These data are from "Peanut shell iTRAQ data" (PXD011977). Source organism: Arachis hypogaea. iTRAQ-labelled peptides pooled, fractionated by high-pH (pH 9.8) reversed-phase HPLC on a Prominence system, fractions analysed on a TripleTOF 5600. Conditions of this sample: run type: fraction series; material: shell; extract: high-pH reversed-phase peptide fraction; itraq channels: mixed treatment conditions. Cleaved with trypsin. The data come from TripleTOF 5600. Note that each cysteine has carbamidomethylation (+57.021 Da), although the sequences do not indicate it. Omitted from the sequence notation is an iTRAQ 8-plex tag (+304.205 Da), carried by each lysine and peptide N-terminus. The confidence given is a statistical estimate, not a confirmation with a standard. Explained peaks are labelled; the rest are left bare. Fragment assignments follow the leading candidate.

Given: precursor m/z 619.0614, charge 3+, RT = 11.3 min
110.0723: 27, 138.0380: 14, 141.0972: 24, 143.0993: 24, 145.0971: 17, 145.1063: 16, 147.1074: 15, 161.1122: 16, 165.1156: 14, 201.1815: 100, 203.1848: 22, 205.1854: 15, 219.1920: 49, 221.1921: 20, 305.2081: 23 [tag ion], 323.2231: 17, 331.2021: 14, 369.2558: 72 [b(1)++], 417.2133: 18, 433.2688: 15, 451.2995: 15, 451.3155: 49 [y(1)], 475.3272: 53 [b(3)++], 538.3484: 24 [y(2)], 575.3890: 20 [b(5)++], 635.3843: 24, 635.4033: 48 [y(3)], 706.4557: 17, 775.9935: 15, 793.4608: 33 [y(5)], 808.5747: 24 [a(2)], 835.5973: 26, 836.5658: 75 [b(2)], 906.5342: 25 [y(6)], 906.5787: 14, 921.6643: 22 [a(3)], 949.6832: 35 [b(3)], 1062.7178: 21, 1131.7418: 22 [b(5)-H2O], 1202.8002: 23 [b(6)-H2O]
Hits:
1. KVIISAPSK (99%)
Modified residues: only the fixed ones
Molecular formula: C64[13C]21H151N20[15N]3O21
Calculated mass: 1854.2070 Da
Precursor error: -24.1 ppm
Bonds covered: 8 of 8
Precursor neutral mass: 1854.162 Da
Residues whose order the peaks leave open: none